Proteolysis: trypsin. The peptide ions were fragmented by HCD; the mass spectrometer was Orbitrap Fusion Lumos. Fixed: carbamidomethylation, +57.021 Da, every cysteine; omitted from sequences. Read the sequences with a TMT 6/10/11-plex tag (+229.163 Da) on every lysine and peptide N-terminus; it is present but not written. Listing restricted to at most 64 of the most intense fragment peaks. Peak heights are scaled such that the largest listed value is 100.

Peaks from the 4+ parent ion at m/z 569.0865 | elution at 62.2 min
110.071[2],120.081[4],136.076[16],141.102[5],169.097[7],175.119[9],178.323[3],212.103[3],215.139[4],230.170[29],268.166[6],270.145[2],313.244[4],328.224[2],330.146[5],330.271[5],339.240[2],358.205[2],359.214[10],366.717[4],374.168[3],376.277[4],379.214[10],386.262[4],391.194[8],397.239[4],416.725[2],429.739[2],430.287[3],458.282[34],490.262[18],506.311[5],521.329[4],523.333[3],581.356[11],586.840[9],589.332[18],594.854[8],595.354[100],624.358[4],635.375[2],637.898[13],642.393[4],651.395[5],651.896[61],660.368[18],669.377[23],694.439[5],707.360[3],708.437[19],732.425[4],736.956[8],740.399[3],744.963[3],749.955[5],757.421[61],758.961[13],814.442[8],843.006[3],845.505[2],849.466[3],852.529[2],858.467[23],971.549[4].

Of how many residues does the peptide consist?
Peptide length = 16 residues.

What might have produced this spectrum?
EVPNYKLITPAVVSER
ID confidence: 99%

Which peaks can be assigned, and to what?
136.076 imm(Y)
141.102 internal PA-CO
169.097 internal PA
175.119 y1
212.103 internal PN
215.139 internal IT
230.170 intact tag
268.166 internal PAV
270.145 internal TPA
328.224 internal LIT
359.214 b1
374.168 y3-NH3
379.214 y7++
391.194 y3
429.739 y8++
430.287 a2
458.282 b2
490.262 y4
521.329 internal YK
586.840 b6-NH3++
589.332 y5
595.354 b6++
635.375 internal NYK
651.896 b7++
660.368 y6
669.377 b4
708.437 b8++
732.425 internal PNYK
740.399 y7-NH3
749.955 b9-H2O++
757.421 y7
758.961 b9++
843.006 b11++
845.505 internal PNYKL
858.467 y8
971.549 y9